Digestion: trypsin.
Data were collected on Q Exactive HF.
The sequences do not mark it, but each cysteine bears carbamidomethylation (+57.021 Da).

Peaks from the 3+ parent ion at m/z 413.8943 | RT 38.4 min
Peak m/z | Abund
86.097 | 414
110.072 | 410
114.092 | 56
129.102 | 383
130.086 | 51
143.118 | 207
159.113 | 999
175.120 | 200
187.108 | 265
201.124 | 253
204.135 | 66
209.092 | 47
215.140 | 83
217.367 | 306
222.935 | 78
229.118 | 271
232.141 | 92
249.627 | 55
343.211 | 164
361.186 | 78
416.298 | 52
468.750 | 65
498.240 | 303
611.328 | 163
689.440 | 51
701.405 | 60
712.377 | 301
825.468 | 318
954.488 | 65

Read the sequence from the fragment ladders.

A precursor at m/z 413.8943 with charge 3+ means a neutral mass of 1238.661 Da.

Start at 19.018 (water plus a proton) and follow the y series from the C-terminus:
y1 175.120: +156.102 = R
y2 232.141: +57.021 = G
y3 361.186: +129.045 = E
y4 498.240: +137.054 = H
y5 611.328: +113.088 = L/I
y6 712.377: +101.049 = T
y7 825.468: +113.091 = L/I
Remainder from the last y ion to MH+: 414.20 = unidentified residues

Sequence with mass gaps: [gap 414.20]LTLHEGR. Each L may be isoleucine.

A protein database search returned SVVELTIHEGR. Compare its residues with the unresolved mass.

414.20 = SVVE (calculated 414.211)
Calculated mass 1238.662 Da; observed 1238.661 Da.

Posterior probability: 0.99
Assigned peaks:
m/z 86.097: immonium L/I
m/z 110.072: immonium H
m/z 159.113: a2
m/z 175.120: y1
m/z 187.108: b2
m/z 201.124: internal-VE-CO
m/z 215.140: internal-LT
m/z 229.118: internal-VE
m/z 232.141: y2
m/z 249.627: y4++
m/z 361.186: y3
m/z 468.750: y8-H2O++
m/z 498.240: y4
m/z 611.328: y5
m/z 712.377: y6
m/z 825.468: y7
m/z 954.488: y8